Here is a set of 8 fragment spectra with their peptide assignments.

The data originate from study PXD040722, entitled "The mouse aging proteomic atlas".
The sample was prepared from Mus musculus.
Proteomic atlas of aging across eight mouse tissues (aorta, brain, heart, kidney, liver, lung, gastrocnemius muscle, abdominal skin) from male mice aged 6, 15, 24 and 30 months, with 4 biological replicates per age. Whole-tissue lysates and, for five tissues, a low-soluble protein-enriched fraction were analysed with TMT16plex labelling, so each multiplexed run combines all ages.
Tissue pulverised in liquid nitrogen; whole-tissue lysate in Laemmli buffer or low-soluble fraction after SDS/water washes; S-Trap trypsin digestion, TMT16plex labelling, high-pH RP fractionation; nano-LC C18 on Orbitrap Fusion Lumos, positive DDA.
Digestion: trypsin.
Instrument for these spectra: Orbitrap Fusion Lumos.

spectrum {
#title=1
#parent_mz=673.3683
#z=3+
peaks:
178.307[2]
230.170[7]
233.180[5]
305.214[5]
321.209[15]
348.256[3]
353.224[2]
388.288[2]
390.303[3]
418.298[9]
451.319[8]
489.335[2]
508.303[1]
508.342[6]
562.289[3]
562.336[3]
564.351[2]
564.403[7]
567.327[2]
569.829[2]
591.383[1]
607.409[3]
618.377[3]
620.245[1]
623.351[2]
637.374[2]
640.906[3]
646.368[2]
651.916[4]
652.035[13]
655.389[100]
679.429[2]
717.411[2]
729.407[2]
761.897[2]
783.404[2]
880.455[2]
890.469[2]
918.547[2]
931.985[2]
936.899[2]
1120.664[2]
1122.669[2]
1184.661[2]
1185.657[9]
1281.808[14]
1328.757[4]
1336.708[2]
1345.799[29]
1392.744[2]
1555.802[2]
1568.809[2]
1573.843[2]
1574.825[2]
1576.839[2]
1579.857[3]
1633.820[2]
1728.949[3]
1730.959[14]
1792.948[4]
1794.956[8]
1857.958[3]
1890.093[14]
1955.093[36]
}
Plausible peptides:
  (+304.21)-LAEM(+15.99)DRDLM(+15.99)VGK(+304.21) - 0.90
Calculated mass: 2017.0833 Da
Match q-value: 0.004
Fragment ions:
m/z 451.319: y1
m/z 508.342: y2
m/z 607.409: y3
m/z 569.829: y7²⁺
m/z 418.298: b1
m/z 489.335: b2
m/z 618.377: b3
m/z 390.303: a1
m/z 652.035: p-CH4SO³⁺
m/z 305.214: whole tag

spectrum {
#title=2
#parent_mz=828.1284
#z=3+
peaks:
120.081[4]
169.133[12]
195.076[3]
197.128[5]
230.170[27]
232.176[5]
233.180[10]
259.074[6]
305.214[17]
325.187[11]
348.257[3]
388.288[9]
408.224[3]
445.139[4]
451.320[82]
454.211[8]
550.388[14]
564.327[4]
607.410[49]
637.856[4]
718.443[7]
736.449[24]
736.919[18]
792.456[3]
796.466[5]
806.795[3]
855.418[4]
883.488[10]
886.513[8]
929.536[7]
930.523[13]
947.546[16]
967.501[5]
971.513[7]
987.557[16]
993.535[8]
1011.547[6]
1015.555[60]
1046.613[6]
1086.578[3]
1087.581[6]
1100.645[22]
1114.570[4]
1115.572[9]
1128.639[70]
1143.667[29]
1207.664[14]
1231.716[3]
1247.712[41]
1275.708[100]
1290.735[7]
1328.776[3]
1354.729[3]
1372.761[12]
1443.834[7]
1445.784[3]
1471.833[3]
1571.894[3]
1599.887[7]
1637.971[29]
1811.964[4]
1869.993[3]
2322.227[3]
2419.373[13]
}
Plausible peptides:
  [+304.2071]-C[+45.9877]K[+304.2071]ELFPVQM[+15.9949]EGVK[+304.2071] - 0.90
Fragment ions:
m/z 451.320: y1
m/z 550.388: y2
m/z 607.410: y3
m/z 736.449: y4
m/z 883.488: y5
m/z 1011.547: y6
m/z 1207.664: y8
m/z 1354.729: y9
m/z 454.211: b1
m/z 886.513: b2
m/z 1015.555: b3
m/z 1128.639: b4
m/z 1275.708: b5
m/z 1372.761: b6
m/z 1471.833: b7
m/z 1599.887: b8
m/z 718.443: y4-H2O
m/z 947.546: y6-CH4SO
m/z 993.535: y6-H2O
m/z 1046.613: y7-CH4SO
m/z 1143.667: y8-CH4SO
m/z 1290.735: y9-CH4SO
m/z 1811.964: b10-CH4SO
m/z 987.557: a3
m/z 1100.645: a4
m/z 1247.712: a5
m/z 1443.834: a7
m/z 1571.894: a8
m/z 806.795: p-CH4SO³⁺
m/z 169.133: internal PV-CO
m/z 197.128: internal PV
m/z 325.187: internal PVQ
m/z 120.081: imm(F)
m/z 305.214: whole tag

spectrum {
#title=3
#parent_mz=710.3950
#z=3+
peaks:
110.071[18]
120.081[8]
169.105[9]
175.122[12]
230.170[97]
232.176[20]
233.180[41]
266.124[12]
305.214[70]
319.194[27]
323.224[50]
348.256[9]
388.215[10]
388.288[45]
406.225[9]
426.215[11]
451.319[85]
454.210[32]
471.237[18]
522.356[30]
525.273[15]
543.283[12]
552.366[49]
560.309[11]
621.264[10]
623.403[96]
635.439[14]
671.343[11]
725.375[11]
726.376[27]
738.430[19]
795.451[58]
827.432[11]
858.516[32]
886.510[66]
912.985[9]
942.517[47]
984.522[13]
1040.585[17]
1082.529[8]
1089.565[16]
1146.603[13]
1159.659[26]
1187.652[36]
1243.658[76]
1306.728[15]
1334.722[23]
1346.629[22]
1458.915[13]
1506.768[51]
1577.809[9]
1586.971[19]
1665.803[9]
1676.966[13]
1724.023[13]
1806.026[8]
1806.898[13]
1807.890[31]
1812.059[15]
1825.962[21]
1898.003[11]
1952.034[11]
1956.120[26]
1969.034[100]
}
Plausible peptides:
  [+304.2071]-C[+45.9877]K[+304.2071]PGFFGDATK[+304.2071] - 0.90
Fragment ions:
m/z 451.319: y1
m/z 552.366: y2
m/z 623.403: y3
m/z 738.430: y4
m/z 795.451: y5
m/z 942.517: y6
m/z 1146.603: y8
m/z 1243.658: y9
m/z 454.210: b1
m/z 886.510: b2
m/z 1040.585: b4
m/z 1187.652: b5
m/z 1334.722: b6
m/z 1506.768: b8
m/z 1577.809: b9
m/z 426.215: a1
m/z 858.516: a2
m/z 1159.659: a5
m/z 1306.728: a6
m/z 621.264: internal PGFFGD
m/z 120.081: imm(F)
m/z 305.214: whole tag

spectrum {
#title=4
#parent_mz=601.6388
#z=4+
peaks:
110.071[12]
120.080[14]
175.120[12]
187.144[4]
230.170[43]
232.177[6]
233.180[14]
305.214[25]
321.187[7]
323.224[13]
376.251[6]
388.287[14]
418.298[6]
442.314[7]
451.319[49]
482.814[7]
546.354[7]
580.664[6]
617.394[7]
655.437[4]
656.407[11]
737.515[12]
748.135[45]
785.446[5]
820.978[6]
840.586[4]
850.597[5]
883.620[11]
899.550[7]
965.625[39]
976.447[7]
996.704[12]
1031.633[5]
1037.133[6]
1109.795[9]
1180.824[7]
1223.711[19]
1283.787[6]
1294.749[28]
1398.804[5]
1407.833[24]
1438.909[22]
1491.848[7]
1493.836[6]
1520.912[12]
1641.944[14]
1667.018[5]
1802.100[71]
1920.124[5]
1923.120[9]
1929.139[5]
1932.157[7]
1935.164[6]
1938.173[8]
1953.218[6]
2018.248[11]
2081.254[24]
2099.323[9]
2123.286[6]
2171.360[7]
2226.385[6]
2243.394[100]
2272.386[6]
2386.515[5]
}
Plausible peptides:
  (+304.21)-K(+304.21)LDEEALLK(+304.21)K(+304.21) - 0.99
Calculated mass: 2402.5255 Da
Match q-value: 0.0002
Fragment ions:
m/z 451.319: y1
m/z 883.620: y2
m/z 442.314: y2²⁺
m/z 996.704: y3
m/z 1109.795: y4
m/z 1180.824: y5
m/z 655.437: y6²⁺
m/z 1438.909: y7
m/z 1667.018: y9
m/z 737.515: b1
m/z 850.597: b2
m/z 965.625: b3
m/z 1223.711: b5
m/z 1294.749: b6
m/z 1407.833: b7
m/z 1520.912: b8
m/z 1953.218: b9
m/z 305.214: whole tag

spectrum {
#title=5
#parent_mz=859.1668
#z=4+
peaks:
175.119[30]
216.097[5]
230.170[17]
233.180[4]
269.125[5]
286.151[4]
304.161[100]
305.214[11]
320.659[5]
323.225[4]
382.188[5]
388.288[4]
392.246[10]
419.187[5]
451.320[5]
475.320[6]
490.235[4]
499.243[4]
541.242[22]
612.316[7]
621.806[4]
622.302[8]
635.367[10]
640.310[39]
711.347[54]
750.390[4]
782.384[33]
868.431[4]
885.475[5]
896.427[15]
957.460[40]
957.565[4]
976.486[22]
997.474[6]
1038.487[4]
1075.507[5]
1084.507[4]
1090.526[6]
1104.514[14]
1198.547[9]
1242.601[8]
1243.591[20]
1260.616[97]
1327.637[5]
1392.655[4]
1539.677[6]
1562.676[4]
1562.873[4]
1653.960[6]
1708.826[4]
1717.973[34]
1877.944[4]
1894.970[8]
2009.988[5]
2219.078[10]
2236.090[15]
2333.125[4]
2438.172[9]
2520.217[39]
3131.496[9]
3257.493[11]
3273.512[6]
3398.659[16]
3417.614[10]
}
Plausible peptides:
  [+304.2071]-SC[+45.9877]VAANTSNPEDSK[+304.2071]DPASLETSRDER - 0.90
Fragment ions:
m/z 175.119: y1
m/z 304.161: y2
m/z 419.187: y3
m/z 382.188: y6²⁺
m/z 1260.616: y11
m/z 1894.970: y14
m/z 2009.988: y15
m/z 2236.090: y17
m/z 392.246: b1
m/z 541.242: b2
m/z 640.310: b3
m/z 711.347: b4
m/z 782.384: b5
m/z 896.427: b6
m/z 997.474: b7
m/z 1084.507: b8
m/z 1198.547: b9
m/z 1539.677: b12
m/z 286.151: y2-H2O
m/z 1075.507: y9-NH3
m/z 1242.601: y11-H2O
m/z 1243.591: y11-NH3
m/z 621.806: y11-H2O²⁺
m/z 1877.944: y14-NH3
m/z 2219.078: y17-NH3
m/z 2333.125: y18-NH3
m/z 2520.217: y20-H2O
m/z 622.302: b3-H2O
m/z 1327.637: b20-NH3²⁺
m/z 612.316: a3
m/z 868.431: a6
m/z 216.097: internal NT
m/z 635.367: internal DSK[+304.2071]
m/z 750.390: internal DSK[+304.2071]D
m/z 976.486: internal PEDSK[+304.2071]D
m/z 305.214: whole tag

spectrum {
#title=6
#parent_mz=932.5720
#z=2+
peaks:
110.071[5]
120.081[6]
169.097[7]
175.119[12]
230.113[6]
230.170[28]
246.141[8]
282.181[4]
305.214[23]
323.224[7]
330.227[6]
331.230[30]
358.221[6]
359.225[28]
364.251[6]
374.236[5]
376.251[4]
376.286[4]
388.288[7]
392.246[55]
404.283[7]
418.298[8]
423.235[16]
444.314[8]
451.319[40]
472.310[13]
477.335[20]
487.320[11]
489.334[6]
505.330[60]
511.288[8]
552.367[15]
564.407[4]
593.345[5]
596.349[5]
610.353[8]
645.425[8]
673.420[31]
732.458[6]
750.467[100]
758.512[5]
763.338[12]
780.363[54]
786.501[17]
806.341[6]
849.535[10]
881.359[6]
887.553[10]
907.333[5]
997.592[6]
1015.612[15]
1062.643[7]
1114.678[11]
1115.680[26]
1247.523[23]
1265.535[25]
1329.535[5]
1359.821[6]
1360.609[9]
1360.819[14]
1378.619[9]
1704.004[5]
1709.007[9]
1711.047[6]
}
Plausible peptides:
  (+304.21)-SLPALTQVPTTK(+304.21) - 0.99
Calculated mass: 1863.1326 Da
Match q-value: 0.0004
Fragment ions:
m/z 451.319: y1
m/z 552.367: y2
m/z 750.467: y4
m/z 849.535: y5
m/z 1359.821: y10
m/z 392.246: b1
m/z 505.330: b2
m/z 673.420: b4
m/z 786.501: b5
m/z 887.553: b6
m/z 1015.612: b7
m/z 1114.678: b8
m/z 732.458: y4-H2O
m/z 487.320: b2-H2O
m/z 997.592: b7-H2O
m/z 364.251: a1
m/z 477.335: a2
m/z 645.425: a4
m/z 758.512: a5
m/z 169.097: internal PA
m/z 230.113: internal TQ
m/z 282.181: internal LPA
m/z 511.288: internal PALTQ
m/z 610.353: internal PALTQV
m/z 305.214: whole tag

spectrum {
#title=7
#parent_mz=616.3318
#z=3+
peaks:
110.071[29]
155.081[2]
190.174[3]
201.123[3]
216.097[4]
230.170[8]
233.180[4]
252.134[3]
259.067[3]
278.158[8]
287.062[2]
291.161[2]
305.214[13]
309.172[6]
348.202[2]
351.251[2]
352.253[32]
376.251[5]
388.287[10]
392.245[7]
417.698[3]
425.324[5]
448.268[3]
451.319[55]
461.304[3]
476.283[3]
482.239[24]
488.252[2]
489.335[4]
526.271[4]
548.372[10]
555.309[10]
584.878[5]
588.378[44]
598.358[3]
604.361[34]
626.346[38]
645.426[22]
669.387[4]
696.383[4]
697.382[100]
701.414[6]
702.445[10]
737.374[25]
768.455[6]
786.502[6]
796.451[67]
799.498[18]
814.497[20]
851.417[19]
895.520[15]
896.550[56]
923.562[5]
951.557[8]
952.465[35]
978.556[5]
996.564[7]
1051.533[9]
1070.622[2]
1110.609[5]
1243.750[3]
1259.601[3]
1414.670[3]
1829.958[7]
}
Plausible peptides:
  [+304.2071]-SYAAVVTNC[+45.9877]HK[+304.2071] - 0.90
Fragment ions:
m/z 451.319: y1
m/z 588.378: y2
m/z 737.374: y3
m/z 851.417: y4
m/z 952.465: y5
m/z 1051.533: y6
m/z 526.271: y6²⁺
m/z 392.245: b1
m/z 555.309: b2
m/z 626.346: b3
m/z 697.382: b4
m/z 796.451: b5
m/z 895.520: b6
m/z 996.564: b7
m/z 1110.609: b8
m/z 1259.601: b9
m/z 417.698: y4-NH3²⁺
m/z 978.556: b7-H2O
m/z 669.387: a4
m/z 768.455: a5
m/z 201.123: internal VT
m/z 216.097: internal TN
m/z 259.067: internal C[+45.9877]H-CO
m/z 287.062: internal C[+45.9877]H
m/z 110.071: imm(H)
m/z 305.214: whole tag

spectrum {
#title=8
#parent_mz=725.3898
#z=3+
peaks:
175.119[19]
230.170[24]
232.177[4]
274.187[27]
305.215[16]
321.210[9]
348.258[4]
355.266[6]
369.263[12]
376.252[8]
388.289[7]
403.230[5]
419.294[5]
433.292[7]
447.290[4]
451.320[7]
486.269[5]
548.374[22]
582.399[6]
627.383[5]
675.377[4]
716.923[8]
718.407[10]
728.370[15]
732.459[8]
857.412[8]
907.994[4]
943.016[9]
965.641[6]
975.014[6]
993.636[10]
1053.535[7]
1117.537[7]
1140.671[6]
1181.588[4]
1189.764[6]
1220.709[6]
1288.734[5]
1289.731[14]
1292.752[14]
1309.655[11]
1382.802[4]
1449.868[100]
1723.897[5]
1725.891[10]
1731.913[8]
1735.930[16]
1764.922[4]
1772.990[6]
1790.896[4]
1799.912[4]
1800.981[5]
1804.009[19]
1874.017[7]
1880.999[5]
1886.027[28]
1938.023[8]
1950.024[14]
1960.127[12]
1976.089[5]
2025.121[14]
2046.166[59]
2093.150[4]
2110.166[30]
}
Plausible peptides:
  (+304.21)-K(+304.21)QQM(+15.99)LENQM(+15.99)EVR - 0.90
Calculated mass: 2173.1481 Da
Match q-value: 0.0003
Fragment ions:
m/z 175.119: y1
m/z 274.187: y2
m/z 403.230: y3
m/z 369.263: b1²⁺
m/z 433.292: b2²⁺
m/z 993.636: b3
m/z 1140.671: b4
m/z 627.383: b5²⁺
m/z 1382.802: b6
m/z 486.269: y4-CH4SO
m/z 728.370: y6-CH4SO
m/z 857.412: y7-CH4SO
m/z 1117.537: y9-CH4SO
m/z 1189.764: b5-CH4SO
m/z 965.641: a3
m/z 305.215: whole tag